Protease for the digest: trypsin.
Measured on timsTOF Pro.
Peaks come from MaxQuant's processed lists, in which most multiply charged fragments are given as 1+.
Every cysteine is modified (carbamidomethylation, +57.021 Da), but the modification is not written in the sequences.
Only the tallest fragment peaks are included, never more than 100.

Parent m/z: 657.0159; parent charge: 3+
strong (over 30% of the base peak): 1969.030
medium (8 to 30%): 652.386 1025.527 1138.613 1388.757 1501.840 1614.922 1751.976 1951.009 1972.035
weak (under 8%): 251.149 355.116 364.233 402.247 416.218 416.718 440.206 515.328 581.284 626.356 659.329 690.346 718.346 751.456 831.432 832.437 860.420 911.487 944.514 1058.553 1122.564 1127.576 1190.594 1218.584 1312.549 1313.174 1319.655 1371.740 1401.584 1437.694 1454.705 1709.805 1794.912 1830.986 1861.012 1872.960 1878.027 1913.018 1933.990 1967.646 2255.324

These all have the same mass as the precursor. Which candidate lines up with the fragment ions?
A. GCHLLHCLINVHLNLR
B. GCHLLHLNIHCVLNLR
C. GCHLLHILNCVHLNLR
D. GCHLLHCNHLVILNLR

(C)

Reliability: 99%
Annotated peaks: int(HL) 251.149, b(3) 355.116, int(HLL) 364.233, y(3) 402.247, b(7)++ 416.218, b(7)++ M+1 416.718, y(4) 515.328, b(5) 581.284, y(10)++ 626.356, y(5) 652.386, b(11)++ 659.329, a(6) 690.346, b(6) 718.346, y(6) 751.456, b(7) 831.432, y(7) 911.487, b(8) 944.514, y(8) 1025.527, b(9) 1058.553, y(9) 1138.613, a(10) 1190.594, b(10) 1218.584, y(11)-NH3 1371.740, y(11) 1388.757, b(12)-NH3 1437.694, b(12) 1454.705, y(12) 1501.840, y(13) 1614.922, y(14) 1751.976, b(15) 1794.912, prec 1969.030